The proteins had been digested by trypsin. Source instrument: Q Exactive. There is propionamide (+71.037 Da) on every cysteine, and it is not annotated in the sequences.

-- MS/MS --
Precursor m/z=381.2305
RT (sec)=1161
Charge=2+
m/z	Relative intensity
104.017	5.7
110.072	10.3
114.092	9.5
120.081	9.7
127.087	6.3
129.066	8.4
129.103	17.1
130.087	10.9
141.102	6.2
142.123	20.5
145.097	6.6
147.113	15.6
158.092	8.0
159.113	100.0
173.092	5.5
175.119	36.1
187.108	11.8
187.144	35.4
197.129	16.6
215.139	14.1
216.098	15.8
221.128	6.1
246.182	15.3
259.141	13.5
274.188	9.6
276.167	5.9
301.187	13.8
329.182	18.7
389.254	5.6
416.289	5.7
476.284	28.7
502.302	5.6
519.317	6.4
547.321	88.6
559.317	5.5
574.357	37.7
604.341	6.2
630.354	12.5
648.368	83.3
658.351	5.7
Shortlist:
1. ITASLTR (0.50)
2. ITASITR (0.50)
The sequence fits with Ile and with Leu.
Neutral mass: 760.446 Da
Fragment annotation, taking the likeliest candidate: 145.10 int(TA-CO), 158.09 y(1)-NH3, 173.09 int(TA), 175.12 y(1), 187.14 a(2), 197.13 b(2)-H2O, 215.14 b(2), 259.14 y(2)-NH3, 276.17 y(2), 389.25 y(3), 476.28 y(4), 547.32 y(5), 630.35 y(6)-H2O, 648.37 y(6)